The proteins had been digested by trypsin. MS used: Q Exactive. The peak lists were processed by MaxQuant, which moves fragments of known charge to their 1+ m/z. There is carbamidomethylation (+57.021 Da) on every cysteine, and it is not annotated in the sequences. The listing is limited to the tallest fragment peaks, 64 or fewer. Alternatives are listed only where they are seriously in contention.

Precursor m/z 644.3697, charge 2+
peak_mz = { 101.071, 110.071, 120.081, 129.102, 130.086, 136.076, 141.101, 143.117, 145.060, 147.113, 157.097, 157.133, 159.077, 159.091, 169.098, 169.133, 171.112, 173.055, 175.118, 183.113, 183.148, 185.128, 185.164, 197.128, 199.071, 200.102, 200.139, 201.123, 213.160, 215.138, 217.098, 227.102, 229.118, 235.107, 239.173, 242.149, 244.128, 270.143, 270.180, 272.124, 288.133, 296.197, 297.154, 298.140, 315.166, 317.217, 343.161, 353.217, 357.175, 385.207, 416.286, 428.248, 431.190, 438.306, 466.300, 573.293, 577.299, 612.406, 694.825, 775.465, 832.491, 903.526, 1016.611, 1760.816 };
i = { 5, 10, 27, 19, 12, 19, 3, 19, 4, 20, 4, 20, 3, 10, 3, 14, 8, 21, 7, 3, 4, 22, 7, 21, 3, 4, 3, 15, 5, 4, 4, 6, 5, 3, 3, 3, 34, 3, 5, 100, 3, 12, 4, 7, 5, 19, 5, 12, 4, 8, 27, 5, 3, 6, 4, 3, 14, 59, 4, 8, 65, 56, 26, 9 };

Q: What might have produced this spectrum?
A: N[Deamidated]GVLAGYPVVGIK
Confidence in the match: firm

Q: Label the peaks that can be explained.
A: 129.10 is y1-H2O+; 130.09 is y1-NH3+; 136.08 is immonium Y; 143.12 is internal GI-CO; 145.06 is a2+; 147.11 is y1+; 157.10 is internal GV; 157.13 is internal LA-CO; 169.13 is internal PV-CO; 171.11 is internal GI; 173.06 is b2+; 185.13 is internal LA; 185.16 is internal VL-CO; 197.13 is internal PV; 213.16 is internal VL; 242.15 is internal LAG; 244.13 is a3+; 270.18 is internal GVL; 272.12 is b3+; 296.20 is internal PVV; 317.22 is y3+; 353.22 is internal PVVG; 385.21 is b4+; 416.29 is y4+; 466.30 is internal PVVGI; 612.41 is y6+; 775.47 is y7+; 832.49 is y8+; 903.53 is y9+; 1016.61 is y10+

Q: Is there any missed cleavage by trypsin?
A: Zero missed sites.

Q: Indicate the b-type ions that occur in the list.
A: b2, b3 and b4.

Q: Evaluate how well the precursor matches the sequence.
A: The expected m/z is 644.3690, making the error +1.1 ppm.